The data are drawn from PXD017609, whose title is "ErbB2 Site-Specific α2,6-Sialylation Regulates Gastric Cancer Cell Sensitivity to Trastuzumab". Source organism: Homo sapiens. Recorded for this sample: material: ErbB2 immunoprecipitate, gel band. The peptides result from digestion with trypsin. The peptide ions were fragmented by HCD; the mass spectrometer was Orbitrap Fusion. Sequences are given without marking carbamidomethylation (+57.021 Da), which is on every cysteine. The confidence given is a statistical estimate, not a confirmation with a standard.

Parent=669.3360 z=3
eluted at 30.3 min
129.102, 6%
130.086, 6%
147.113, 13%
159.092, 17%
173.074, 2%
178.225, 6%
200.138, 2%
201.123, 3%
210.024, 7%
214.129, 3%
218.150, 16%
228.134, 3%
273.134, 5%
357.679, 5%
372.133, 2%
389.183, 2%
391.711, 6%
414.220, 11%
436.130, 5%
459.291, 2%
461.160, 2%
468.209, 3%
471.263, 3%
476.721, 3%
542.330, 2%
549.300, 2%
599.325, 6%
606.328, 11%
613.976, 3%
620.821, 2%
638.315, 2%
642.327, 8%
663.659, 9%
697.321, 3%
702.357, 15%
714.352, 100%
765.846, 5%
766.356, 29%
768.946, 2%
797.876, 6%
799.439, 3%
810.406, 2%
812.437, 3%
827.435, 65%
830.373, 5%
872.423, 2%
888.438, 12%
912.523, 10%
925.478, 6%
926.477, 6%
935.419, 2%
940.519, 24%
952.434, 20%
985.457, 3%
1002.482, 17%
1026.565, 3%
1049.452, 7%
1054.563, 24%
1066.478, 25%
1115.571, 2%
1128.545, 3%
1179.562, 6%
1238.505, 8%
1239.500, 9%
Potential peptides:
  GRLGSQDLLNWCM(ox)QIAK: 0.99
Mods: oxidation on M13
Monoisotopic mass: 2004.9874 Da
Explained intensity: 84%
Backbone bonds with an ion: 12 of 16
Protein match: Receptor tyrosine-protein kinase erbB-2 (ERBB2, P04626)
Protein positions: 815-831
Observed mass: 2004.986 Da
Residues whose order the peaks leave open: G1-R2, L3-S5, Q14-I15
Peak identities: 129.102 is y1-H2O | 130.086 is y1-NH3 | 147.113 is y1 | 159.092 is imm(W) | 200.138 is y2-H2O | 201.123 is y2-NH3 | 214.129 is b2 | 218.150 is y2 | 228.134 is internal-LN | 357.679 is b7^2 | 389.183 is internal-M(ox)QI | 414.220 is b8^2 | 436.130 is internal-CM(ox)Q | 459.291 is y4 | 461.160 is internal-NWC | 468.209 is y7-NH3^2 | 471.263 is b5 | 476.721 is y7^2 | 542.330 is y5-CH4SO | 599.325 is b6 | 606.328 is y5 | 620.821 is b11^2 | 638.315 is y10-NH3^2 | 663.659 is precursor-NH3^3 | 697.321 is b7-NH3 | 702.357 is y6-CH4SO | 714.352 is b7 | 765.846 is b13-NH3^2 | 766.356 is y6 | 799.439 is a8 | 810.406 is b8-NH3 | 827.435 is b8 | 888.438 is y7-CH4SO | 912.523 is a9 | 940.519 is b9 | 952.434 is y7 | 1002.482 is y8-CH4SO | 1026.565 is a10 | 1049.452 is y8-NH3 | 1054.563 is b10 | 1066.478 is y8 | 1115.571 is y9-CH4SO | 1179.562 is y9